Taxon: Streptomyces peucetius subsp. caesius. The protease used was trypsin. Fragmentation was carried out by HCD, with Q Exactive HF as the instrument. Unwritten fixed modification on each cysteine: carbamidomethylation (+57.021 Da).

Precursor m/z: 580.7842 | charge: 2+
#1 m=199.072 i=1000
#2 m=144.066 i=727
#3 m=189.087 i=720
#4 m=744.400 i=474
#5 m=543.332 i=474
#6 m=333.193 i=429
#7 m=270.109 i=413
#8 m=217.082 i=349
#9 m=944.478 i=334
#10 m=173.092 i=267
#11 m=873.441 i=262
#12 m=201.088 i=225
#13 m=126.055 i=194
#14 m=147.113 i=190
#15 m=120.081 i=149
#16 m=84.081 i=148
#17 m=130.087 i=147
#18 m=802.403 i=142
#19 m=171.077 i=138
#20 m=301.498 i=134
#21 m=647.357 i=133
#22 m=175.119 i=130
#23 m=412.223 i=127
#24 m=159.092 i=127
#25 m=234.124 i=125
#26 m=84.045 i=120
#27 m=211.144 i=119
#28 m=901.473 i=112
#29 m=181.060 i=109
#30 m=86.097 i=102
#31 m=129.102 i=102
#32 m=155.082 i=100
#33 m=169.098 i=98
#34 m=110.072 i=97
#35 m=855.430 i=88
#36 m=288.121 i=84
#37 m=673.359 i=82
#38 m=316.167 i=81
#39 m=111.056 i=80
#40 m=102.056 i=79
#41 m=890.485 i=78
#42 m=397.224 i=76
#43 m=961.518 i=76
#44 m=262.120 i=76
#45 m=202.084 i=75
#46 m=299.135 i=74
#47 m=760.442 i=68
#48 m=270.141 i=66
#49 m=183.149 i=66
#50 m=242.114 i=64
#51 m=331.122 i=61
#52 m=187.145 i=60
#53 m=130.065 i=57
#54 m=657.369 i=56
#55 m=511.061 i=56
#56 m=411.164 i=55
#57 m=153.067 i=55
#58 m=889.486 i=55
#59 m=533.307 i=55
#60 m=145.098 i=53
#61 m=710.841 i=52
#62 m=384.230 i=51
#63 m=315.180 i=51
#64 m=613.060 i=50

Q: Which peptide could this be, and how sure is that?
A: DTAESNPLWK
Assignment confidence: very high

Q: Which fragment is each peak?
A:
| m/z | ion |
|---|---|
| 84.045 | imm(E-H2O) |
| 84.081 | imm(K-NH3) |
| 86.097 | imm(L/I) |
| 102.056 | imm(E) |
| 129.102 | y1-H2O |
| 130.087 | y1-NH3 |
| 145.098 | internal-TA-CO |
| 147.113 | y1 |
| 155.082 | internal-TA-H2O |
| 159.092 | imm(W) |
| 173.092 | internal-TA |
| 183.149 | internal-PL-CO |
| 189.087 | a2 |
| 199.072 | b2-H2O |
| 201.088 | internal-AE |
| 202.084 | internal-SN |
| 211.144 | internal-PL |
| 217.082 | b2 |
| 270.109 | b3-H2O |
| 288.121 | b3 |
| 299.135 | internal-SNP |
| 315.180 | y2-H2O |
| 316.167 | y2-NH3 |
| 331.122 | internal-ESN |
| 333.193 | y2 |
| 397.224 | internal-PLW |
| 543.332 | y4 |
| 657.369 | y5 |
| 744.400 | y6 |
| 855.430 | y7-H2O |
| 873.441 | y7 |
| 944.478 | y8 |

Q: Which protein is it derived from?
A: Iron-siderophore ABC transporter substrate-binding protein (OGH68_10130, A0ABY6I4B6), residues 296 to 305.

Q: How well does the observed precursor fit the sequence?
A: Calculation gives m/z 580.7828, hence an error of +2.5 ppm.

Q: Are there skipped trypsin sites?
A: None were missed.

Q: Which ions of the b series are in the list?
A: b2 and b3.